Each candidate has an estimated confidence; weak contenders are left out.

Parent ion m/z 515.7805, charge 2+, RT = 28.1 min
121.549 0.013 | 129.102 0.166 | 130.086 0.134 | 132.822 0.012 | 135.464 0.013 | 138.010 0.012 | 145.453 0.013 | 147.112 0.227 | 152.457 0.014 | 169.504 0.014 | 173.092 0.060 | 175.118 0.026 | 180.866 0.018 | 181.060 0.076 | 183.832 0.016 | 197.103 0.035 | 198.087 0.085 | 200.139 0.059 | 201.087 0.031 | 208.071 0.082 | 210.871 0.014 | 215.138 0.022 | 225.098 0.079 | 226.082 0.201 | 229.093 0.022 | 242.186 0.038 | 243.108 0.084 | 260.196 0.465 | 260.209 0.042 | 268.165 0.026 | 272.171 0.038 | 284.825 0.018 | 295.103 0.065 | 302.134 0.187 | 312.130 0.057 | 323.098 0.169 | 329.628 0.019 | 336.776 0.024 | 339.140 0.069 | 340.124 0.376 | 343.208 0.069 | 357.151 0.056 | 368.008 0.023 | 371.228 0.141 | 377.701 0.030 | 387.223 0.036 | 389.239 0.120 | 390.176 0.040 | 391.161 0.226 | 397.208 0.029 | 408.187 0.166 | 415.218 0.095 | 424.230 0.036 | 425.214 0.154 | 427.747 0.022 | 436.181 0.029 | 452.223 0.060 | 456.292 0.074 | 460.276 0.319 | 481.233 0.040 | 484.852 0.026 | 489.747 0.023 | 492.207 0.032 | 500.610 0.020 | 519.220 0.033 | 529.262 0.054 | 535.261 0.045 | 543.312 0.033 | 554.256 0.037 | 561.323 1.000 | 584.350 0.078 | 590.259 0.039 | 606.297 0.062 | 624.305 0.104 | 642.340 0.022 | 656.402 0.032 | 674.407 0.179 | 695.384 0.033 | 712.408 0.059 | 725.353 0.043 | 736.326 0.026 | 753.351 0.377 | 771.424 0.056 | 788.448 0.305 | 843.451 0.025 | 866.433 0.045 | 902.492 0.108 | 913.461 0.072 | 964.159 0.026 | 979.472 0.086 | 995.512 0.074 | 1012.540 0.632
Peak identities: 147.112 y1+, 260.196 y2+, 389.239 y3+, 460.276 y4+, 561.323 y5+, 674.407 y6+, 788.448 y7+, 902.492 y8+, 243.108 b2+, 357.151 b3+, 129.102 y1-H2O+, 130.086 y1-NH3+, 242.186 y2-H2O+, 371.228 y3-H2O+, 543.312 y5-H2O+, 656.402 y6-H2O+, 771.424 y7-NH3+, 225.098 b2-H2O+, 226.082 b2-NH3+, 339.140 b3-H2O+, 340.124 b3-NH3+, 452.223 b4-H2O+, 554.256 b5-NH3+, 624.305 b6-H2O+, 753.351 b7-H2O+, 866.433 b8-H2O+, 173.092 internal-TA, 201.087 internal-AE, 215.138 internal-IT, 229.093 internal-NN, 302.134 internal-TAE, 415.218 internal-ITAE
Proposed sequence: QNNITAEIK (prob. 99%)
Mods: none
Chemical formula: C43H75N13O16
Matched intensity: 60%
Protein match: D-alanine--D-alanine ligase (ddl, P63891)
Taxon: Staphylococcus aureus
Neutral mass: 1029.546 Da

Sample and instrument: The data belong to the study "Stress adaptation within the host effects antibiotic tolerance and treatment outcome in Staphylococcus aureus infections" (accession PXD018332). Sample from Staphylococcus aureus. Experimental condition: extract: insoluble protein fraction, trypsin digest. The protein sample was treated with trypsin for digestion. Source instrument: Q Exactive.